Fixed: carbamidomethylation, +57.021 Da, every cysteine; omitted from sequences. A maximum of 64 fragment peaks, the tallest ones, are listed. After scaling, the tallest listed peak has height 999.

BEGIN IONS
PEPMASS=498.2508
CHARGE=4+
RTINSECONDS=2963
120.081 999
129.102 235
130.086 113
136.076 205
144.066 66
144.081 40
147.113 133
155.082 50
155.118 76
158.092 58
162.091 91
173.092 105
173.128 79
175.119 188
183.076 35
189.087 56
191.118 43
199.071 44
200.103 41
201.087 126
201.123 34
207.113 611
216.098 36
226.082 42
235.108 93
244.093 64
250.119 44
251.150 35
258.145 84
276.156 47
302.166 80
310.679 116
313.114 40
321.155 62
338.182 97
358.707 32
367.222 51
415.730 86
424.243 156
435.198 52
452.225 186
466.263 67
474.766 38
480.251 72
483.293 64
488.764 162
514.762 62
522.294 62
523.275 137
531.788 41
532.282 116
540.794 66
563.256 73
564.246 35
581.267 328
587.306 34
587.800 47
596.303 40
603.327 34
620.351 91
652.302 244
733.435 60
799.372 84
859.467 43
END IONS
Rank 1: [+26.0157]-KGGTLHLNESQFAENYR
Posterior probability: 80%
Lower-ranked matches: none found
Precursor neutral mass: 1988.974 Da
Peaks accounted for:
Imm-F	120.081
Imm-Y	136.076
b1	155.118
y1-NH3	158.092
AE-CO internal	173.092
y1	175.119
AE-H2O internal	183.076
AE internal	201.087
SQ internal	216.098
NE-H2O internal	226.082
NE internal	244.093
b3-H2O	251.150
b6-NH3++	302.166
b6++	310.679
y2-NH3	321.155
y2	338.182
b7-NH3++	358.707
b7++	367.222
b8-NH3++	415.730
b8++	424.243
y3-NH3	435.198
y3	452.225
b5-NH3	466.263
b9-NH3++	480.251
b5	483.293
b9++	488.764
b10-H2O++	523.275
b10++	532.282
y4-H2O	563.256
y4-NH3	564.246
y4	581.267
b11-H2O++	587.306
b11-NH3++	587.800
b11++	596.303
b6-NH3	603.327
b6	620.351
y5	652.302
b7	733.435
y6	799.372

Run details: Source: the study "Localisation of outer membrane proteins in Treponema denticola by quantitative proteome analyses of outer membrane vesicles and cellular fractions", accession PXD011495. Source organism: Treponema denticola ATCC 35405. Conditions of this sample: strain: ATCC 35405. The proteins underwent trypsin digestion. The spectra were recorded on Q Exactive.